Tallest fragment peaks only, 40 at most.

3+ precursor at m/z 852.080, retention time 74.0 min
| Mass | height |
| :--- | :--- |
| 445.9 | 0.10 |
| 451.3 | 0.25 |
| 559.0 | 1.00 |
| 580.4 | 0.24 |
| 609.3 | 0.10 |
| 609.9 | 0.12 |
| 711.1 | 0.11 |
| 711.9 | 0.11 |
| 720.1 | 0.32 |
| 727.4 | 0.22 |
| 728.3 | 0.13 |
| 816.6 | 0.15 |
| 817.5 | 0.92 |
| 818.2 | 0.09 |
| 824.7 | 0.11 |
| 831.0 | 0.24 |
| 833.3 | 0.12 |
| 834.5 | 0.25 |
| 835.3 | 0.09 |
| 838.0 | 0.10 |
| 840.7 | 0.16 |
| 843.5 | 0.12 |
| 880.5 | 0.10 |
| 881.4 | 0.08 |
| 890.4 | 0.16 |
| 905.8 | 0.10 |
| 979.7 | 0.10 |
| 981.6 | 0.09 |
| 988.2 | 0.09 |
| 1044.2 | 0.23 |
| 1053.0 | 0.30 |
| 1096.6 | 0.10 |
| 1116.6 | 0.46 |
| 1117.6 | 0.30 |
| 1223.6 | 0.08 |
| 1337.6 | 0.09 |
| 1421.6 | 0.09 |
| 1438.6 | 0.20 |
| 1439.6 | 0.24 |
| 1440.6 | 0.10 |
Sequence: LHISPSNMTNQNTPEYM[+15.9949]EK[+304.2071] 0.99
Calculated monoisotopic mass: 2553.2164 Da; Cleavages seen: 9 of 18; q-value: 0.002; Species: Homo sapiens
Fragment assignments: 445.9 [y4^2+]; 451.3 [y1]; 559.0 [y6^2+]; 580.4 [y2]; 609.3 [y7^2+]; 711.1 [b13-H2O^2+]; 720.1 [b13^2+]; 727.4 [y3]; 728.3 [y3 isotope]; 833.3 [b15^2+]; 838.0 [y11^2+]; 880.5 [b8]; 890.4 [y4]; 981.6 [b9]; 988.2 [b17^2+]; 1053.0 [y15^2+ or b18^2+]; 1116.6 [y6]; 1117.6 [y6 isotope]; 1223.6 [b11]; 1337.6 [b12]; 1421.6 [b13-NH3]; 1438.6 [b13]

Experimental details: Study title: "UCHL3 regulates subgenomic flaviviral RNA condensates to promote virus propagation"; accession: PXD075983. Material from Homo sapiens was analysed. Sample conditions: strain: HEK293; material: streptavidin pulldown of cell lysate; extract: biotinylated proteins (BASU proximity labelling, streptavidin enrichment); mixed conditions: ZIKV sfRNA-BoxB or control RNA motif, Zika virus or mock infection. The enzyme used for digestion was trypsin. Fragmentation was carried out by CID, with Q Exactive HF as the instrument. Low-resolution MS/MS; allow 0.5 m/z on fragment masses.